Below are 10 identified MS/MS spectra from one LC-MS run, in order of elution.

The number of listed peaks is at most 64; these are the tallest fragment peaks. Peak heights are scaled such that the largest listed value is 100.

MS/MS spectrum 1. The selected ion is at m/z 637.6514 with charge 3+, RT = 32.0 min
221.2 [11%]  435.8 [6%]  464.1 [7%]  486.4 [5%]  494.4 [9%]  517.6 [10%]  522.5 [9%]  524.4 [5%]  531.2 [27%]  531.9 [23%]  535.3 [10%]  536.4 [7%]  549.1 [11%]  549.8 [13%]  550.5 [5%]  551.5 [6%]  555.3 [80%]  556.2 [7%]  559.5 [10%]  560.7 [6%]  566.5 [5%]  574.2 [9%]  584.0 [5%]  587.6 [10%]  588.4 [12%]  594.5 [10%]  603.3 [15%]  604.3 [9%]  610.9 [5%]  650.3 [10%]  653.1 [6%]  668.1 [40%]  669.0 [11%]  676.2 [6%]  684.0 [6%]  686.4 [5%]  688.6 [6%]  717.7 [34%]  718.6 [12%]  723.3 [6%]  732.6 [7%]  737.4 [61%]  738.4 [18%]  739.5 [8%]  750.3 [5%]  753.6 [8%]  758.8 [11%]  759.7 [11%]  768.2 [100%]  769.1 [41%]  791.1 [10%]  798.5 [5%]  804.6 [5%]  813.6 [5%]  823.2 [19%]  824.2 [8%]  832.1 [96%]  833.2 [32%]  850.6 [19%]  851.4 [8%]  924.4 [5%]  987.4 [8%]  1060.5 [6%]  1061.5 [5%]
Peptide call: TFKTVFAEHISDECKR
Estimated confidence: good
Other candidates: none
Matched peaks: {"y(4)": 535.3, "y(5)": 650.3, "y(6)": 737.4, "y(7)": 850.6, "y(8)": 987.4, "y(8)++": 494.4, "y(10)++": 594.5, "y(11)++": 668.1, "y(12)++": 717.7, "y(13)++": 768.2, "y(14)++": 832.1, "y(14)+++": 555.3, "b(8)": 924.4, "b(10)++": 587.6, "b(13)++": 753.6, "y(13)-H2O++": 758.8, "b(9)-H2O++": 522.5, "a(2)": 221.2, "b(9)++ or b(14)-H2O+++": 531.2, "y(6) M+1": 738.4, "y(7) M+1": 851.4}

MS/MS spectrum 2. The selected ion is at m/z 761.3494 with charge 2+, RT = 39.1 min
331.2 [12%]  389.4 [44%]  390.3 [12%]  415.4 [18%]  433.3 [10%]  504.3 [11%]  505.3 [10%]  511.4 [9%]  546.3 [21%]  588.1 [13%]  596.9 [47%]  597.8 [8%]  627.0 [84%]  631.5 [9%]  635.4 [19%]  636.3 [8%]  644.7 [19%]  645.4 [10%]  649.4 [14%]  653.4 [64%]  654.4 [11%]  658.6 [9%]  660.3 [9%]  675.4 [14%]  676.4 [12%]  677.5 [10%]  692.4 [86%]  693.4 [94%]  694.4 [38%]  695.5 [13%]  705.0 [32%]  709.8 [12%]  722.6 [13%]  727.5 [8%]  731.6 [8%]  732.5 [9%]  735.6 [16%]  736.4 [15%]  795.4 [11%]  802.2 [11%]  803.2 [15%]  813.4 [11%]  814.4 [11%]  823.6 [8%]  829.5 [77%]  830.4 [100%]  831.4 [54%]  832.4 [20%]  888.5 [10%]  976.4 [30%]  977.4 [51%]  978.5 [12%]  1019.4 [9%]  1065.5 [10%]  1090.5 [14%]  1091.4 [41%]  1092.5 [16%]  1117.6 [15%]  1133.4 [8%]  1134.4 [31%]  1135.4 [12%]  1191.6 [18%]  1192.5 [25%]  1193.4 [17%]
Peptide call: NCLTNFHGMDLTR
Estimated confidence: good
Other candidates: none
Matched peaks: {"y(3)": 389.4, "y(4)": 504.3, "y(5)": 635.4, "y(6)": 692.4, "y(7)": 829.5, "y(7)++": 415.4, "y(8)": 976.4, "y(9)": 1090.5, "y(10)": 1191.6, "b(3)": 331.2, "b(5)": 546.3, "b(6)": 693.4, "b(7)": 830.4, "b(10)": 1133.4, "b(7)-NH3": 813.4, "b(6)-H2O or y(6)-NH3": 675.4, "y(3) M+1": 390.3, "y(5) M+1": 636.3, "b(6) M+1": 694.4, "b(7) M+1": 831.4}

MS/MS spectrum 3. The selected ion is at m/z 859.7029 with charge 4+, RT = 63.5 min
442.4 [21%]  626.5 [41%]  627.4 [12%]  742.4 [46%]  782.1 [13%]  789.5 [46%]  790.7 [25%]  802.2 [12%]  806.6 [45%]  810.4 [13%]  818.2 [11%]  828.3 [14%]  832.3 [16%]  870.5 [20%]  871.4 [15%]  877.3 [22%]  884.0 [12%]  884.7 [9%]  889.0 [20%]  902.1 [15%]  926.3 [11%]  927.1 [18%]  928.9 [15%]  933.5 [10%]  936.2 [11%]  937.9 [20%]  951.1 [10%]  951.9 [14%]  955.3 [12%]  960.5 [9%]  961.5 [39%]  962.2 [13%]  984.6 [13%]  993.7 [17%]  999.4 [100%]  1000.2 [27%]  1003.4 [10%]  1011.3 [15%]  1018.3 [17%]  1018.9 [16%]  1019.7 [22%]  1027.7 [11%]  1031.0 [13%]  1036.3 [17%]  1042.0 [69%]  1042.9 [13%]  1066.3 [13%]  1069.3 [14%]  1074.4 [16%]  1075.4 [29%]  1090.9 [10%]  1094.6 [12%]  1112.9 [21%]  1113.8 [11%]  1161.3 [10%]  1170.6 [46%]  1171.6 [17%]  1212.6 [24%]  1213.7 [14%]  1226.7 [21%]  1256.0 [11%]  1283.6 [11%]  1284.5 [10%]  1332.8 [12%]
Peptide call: TLVKNCIVLIDSTPYRQWYESHYALPLGR
Estimated confidence: good
Other candidates: none
Matched peaks: {"y(6)": 626.5, "y(7)": 789.5, "y(16)++": 1018.9, "y(18)++": 1112.9, "y(18)+++": 742.4, "y(20)++": 1226.7, "y(21)++": 1283.6, "y(22)++": 1332.8, "y(26)+++": 1042.0, "b(9)": 984.6, "b(18)++": 1066.3, "b(21)++": 1256.0, "y(4) or b(4)": 442.4, "y(17)++ or b(27)+++": 1069.3, "y(6) M+1": 627.4, "y(7) M+1": 790.7}

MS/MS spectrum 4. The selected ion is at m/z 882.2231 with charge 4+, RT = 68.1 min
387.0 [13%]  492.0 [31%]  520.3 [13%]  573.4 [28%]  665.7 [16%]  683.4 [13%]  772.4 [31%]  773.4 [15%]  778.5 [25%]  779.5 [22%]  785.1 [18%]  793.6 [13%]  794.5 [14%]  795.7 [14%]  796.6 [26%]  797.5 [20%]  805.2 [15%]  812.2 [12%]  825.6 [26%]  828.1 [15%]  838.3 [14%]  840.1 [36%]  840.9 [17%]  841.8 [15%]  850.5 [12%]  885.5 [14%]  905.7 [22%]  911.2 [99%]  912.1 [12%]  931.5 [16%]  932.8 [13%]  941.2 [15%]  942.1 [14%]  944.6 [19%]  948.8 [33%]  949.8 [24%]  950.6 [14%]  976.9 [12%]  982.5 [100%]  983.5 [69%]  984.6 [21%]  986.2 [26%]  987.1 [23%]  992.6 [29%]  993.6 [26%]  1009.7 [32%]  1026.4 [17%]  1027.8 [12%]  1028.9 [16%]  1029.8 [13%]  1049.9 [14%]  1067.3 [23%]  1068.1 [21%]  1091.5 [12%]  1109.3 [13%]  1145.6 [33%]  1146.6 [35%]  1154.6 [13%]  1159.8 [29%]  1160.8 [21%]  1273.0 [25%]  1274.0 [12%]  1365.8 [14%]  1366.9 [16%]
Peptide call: EVVNKLIPDSIGKDIEKACQSIYPLHDVFVR
Estimated confidence: good
Other candidates: none
Matched peaks: {"y(4)": 520.3, "y(6)": 772.4, "y(6)++": 387.0, "y(7)": 885.5, "y(8)": 982.5, "y(8)++": 492.0, "y(9)": 1145.6, "y(9)++": 573.4, "y(17)++": 1009.7, "y(20)++": 1159.8, "y(22)+++": 840.1, "y(24)+++": 911.2, "y(25)+++": 948.8, "b(6)": 683.4, "b(7)": 796.6, "b(20)++": 1091.5, "b(23)++": 1273.0, "b(7)-H2O": 778.5, "y(18)++ or y(28)+++": 1067.3, "y(24)++ or a(13)": 1365.8, "y(6) M+1": 773.4, "y(8) M+1": 983.5}

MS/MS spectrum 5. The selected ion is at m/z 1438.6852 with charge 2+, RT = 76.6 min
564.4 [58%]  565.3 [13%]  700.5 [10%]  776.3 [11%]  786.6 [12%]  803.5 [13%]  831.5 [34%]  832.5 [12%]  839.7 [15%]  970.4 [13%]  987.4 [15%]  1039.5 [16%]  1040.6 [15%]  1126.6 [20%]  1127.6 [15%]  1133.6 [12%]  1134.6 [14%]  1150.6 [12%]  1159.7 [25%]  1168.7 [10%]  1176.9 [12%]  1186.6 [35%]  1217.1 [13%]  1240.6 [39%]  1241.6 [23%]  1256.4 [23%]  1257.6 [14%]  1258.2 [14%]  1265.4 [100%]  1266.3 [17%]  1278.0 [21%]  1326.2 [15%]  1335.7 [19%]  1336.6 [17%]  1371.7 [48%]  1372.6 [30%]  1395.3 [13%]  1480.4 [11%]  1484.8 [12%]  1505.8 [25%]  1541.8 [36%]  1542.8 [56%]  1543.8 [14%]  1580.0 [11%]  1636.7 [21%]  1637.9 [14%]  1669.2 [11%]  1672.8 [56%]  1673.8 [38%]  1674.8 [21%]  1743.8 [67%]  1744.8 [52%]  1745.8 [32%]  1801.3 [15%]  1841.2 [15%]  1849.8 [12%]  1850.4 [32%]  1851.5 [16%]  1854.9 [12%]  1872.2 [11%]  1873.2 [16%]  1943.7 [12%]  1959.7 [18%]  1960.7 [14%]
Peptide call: (pyro)-QVHPDTGISSKAMGIMNSFVNDIFER
Estimated confidence: good
Other candidates: none
PTMs: cyclisation to pyroglutamate on the N-terminus
Matched peaks: {"y(4)": 564.4, "y(8)": 1039.5, "y(9)": 1126.6, "y(10)": 1240.6, "y(11)": 1371.7, "y(12)": 1484.8, "y(13)": 1541.8, "y(14)": 1672.8, "y(15)": 1743.8, "y(23)++": 1265.4, "b(8)": 831.5, "b(11)": 1133.6, "b(13)": 1335.7, "b(15)": 1505.8, "b(16)": 1636.7, "y(6)-NH3": 776.3, "b(7)-H2O": 700.5, "b(10)-H2O": 987.4, "b(12)-H2O": 1186.6, "a(8)": 803.5, "y(4) M+1": 565.3, "b(8) M+1": 832.5, "y(9) M+1": 1127.6, "y(10) M+1": 1241.6, "b(13) M+1": 1336.6, "y(11) M+1": 1372.6, "b(16) M+1": 1637.9, "y(14) M+1": 1673.8, "y(15) M+1": 1744.8}

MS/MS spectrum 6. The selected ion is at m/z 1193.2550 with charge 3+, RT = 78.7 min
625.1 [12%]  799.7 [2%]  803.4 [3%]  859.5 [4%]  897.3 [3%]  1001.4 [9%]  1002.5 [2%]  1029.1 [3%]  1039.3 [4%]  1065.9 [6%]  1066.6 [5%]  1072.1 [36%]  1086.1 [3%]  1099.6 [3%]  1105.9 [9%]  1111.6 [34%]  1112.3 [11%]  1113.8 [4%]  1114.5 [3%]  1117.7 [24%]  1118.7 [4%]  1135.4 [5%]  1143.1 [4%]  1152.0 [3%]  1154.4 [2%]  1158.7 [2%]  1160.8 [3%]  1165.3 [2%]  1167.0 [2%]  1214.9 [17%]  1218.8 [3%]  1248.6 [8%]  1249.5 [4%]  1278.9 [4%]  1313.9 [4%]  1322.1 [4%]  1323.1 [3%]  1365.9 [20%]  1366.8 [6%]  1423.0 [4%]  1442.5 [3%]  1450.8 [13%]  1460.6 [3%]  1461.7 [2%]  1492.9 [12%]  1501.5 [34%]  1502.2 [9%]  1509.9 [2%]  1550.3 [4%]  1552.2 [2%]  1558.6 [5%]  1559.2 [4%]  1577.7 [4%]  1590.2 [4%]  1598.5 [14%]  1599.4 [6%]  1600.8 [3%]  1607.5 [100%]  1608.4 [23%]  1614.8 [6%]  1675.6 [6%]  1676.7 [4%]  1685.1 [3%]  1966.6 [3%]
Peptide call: QVHPDTGISSKAMGIMNSFVNDIFERIAGEASR
Estimated confidence: good
Other candidates: none
PTMs: none
Matched peaks: {"y(8)": 859.5, "y(11)": 1248.6, "y(11)++": 625.1, "y(20)++": 1113.8, "y(22)++": 1214.9, "y(23)++": 1278.9, "y(24)++": 1322.1, "y(25)++": 1365.9, "y(27)++": 1450.8, "y(28)++": 1501.5, "y(30)++": 1607.5, "y(30)+++": 1072.1, "y(30)-H2O++": 1598.5, "y(31)-H2O+++": 1111.6, "b(19)++ or y(28)+++": 1001.4, "y(31)+++ or y(10)-H2O": 1117.7, "y(11) M+1": 1249.5}

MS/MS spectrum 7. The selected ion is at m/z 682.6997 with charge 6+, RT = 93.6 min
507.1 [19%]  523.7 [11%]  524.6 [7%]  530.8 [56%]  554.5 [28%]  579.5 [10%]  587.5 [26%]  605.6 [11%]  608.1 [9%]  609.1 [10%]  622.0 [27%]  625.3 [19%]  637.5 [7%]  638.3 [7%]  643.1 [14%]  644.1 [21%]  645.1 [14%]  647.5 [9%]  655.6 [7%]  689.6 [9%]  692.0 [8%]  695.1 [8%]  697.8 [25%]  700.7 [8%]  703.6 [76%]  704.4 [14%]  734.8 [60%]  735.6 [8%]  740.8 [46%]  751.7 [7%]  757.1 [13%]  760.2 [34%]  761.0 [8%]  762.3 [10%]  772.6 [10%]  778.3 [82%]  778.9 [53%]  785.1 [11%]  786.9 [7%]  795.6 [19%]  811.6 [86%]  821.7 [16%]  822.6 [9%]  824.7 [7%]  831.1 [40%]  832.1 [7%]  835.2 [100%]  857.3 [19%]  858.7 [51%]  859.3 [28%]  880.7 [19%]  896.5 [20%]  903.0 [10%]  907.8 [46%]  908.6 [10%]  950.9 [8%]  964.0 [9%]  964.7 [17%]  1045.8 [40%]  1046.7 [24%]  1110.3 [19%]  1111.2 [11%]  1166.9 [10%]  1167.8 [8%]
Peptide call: GNYAERVGAGAPVYLAAVLEYLTAEILELAGNAARDNKK
Estimated confidence: good
Other candidates: none
PTMs: none
Matched peaks: {"y(11)++": 579.5, "y(14)++": 757.1, "y(17)++": 907.8, "y(19)++": 1045.8, "y(20)++": 1110.3, "y(20)+++": 740.8, "y(21)++": 1166.9, "y(21)+++": 778.3, "y(23)+++": 835.2, "y(24)+++": 858.7, "b(13)++": 622.0, "b(14)++": 703.6, "b(15)++": 760.2, "b(16)++": 795.6, "b(17)++": 831.1, "b(18)++": 880.7}

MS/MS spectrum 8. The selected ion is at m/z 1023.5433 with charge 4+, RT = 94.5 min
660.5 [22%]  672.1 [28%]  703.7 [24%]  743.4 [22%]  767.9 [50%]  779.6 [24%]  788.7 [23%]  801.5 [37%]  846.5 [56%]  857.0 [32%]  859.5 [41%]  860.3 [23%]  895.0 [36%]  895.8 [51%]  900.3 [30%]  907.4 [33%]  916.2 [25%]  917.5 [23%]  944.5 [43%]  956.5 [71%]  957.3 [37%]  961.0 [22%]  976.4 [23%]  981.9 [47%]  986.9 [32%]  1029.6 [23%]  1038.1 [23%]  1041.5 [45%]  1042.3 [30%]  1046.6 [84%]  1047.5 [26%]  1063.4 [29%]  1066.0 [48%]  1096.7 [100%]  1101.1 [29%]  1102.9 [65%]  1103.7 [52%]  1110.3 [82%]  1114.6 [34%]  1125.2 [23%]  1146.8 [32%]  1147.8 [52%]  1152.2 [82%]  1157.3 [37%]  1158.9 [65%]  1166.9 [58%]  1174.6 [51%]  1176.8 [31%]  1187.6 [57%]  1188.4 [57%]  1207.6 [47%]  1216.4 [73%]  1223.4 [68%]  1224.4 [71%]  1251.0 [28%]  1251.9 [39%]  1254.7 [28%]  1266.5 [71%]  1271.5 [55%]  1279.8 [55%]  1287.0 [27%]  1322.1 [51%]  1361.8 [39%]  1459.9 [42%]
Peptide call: KGNYAERVGAGAPVYLAAVLEYLTAEILELAGNAARDNK
Estimated confidence: good
Other candidates: none
PTMs: none
Matched peaks: {"y(7)": 788.7, "y(10)": 1029.6, "y(20)++": 1102.9, "y(21)++": 1152.2, "y(23)++": 1223.4, "y(24)++": 1279.8, "y(38)+++": 1322.1, "b(12)": 1174.6, "b(17)++": 859.5, "b(18)++": 895.0, "b(19)++": 944.5, "b(21)++": 1066.0, "y(22)++ or b(35)+++": 1187.6, "y(12) or b(13)": 1271.5}

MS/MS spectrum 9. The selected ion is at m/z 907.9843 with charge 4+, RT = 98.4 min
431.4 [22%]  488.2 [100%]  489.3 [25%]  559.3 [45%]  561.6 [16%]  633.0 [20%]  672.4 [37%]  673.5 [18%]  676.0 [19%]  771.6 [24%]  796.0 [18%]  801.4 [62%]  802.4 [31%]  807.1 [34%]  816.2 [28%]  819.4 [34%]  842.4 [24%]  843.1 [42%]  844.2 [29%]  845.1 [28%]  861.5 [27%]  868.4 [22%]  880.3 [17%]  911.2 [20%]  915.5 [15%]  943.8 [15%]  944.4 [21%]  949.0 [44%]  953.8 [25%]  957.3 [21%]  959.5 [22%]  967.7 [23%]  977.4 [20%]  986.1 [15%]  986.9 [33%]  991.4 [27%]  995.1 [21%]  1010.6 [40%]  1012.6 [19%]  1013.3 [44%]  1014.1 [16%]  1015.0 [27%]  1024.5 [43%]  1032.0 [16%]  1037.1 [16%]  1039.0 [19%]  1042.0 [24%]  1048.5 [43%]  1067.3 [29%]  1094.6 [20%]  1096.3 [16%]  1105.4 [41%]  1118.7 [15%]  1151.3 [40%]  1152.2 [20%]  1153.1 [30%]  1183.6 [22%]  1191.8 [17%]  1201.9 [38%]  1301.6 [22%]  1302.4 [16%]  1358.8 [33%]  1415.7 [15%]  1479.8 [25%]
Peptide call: GHYAERVGAGAPVYLAAVLEYLTAEILELAGNAAR
Estimated confidence: good
Other candidates: none
PTMs: none
Matched peaks: {"y(4)": 431.4, "y(5)": 488.2, "y(6)": 559.3, "y(7)": 672.4, "y(8)": 801.4, "b(15)++": 771.6, "b(16)++": 807.1, "b(20)++": 1013.3, "b(20)+++": 676.0, "b(21)++": 1094.6, "b(22)++": 1151.3, "b(23)++": 1201.9, "b(25)++": 1301.6, "b(25)+++": 868.4, "b(27)+++": 943.8, "b(28)+++": 986.9, "b(17)++ or a(8)": 842.4, "b(29)+++ or y(30)+++": 1024.5, "y(5) M+1": 489.3, "y(7) M+1": 673.5, "y(8) M+1": 802.4}

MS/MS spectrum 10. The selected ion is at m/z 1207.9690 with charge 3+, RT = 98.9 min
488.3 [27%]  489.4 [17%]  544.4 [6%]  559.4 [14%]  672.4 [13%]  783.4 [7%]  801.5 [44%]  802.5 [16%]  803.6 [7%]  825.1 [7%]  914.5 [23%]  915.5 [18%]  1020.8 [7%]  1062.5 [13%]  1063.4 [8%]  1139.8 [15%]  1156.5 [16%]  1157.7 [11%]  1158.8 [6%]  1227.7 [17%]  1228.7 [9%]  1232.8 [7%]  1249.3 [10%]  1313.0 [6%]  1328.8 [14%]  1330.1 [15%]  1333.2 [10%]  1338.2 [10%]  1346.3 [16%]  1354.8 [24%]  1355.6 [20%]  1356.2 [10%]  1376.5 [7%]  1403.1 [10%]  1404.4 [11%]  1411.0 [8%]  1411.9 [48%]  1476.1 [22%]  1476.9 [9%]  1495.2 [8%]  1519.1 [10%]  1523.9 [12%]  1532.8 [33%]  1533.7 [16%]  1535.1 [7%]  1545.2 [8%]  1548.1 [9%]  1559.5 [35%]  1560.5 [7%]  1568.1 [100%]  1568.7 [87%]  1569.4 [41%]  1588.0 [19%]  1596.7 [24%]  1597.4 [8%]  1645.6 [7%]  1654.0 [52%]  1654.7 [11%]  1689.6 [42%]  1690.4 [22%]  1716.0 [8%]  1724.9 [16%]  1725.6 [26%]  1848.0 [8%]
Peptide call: GNYSERVGAGAPVYLAAVLEYLTAEILELAGNAAR
Estimated confidence: good
Other candidates: none
PTMs: none
Matched peaks: {"y(5)": 488.3, "y(6)": 559.4, "y(7)": 672.4, "y(8)": 801.5, "y(9)": 914.5, "y(11)": 1156.5, "y(12)": 1227.7, "y(13)": 1328.8, "b(11)": 1062.5, "b(26)++": 1354.8, "b(28)++": 1476.1, "b(29)++": 1532.8, "b(30)++": 1568.1, "b(31)++": 1596.7, "b(34)++": 1724.9, "y(8)-H2O": 783.4, "y(8) M+1": 802.5, "b(11) M+1": 1063.4, "y(11) M+1": 1157.7, "y(12) M+1": 1228.7}

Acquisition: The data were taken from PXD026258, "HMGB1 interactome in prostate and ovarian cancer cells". This one is from Homo sapiens. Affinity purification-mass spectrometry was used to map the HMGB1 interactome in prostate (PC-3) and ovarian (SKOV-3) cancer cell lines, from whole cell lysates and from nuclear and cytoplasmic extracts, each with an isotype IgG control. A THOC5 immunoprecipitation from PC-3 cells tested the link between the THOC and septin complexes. Sample conditions: material: cancer cells. Proteins were proteolysed with trypsin. Instrument and fragmentation method: LTQ Orbitrap Velos, CID. Expect fragment mass errors of up to 0.5 m/z.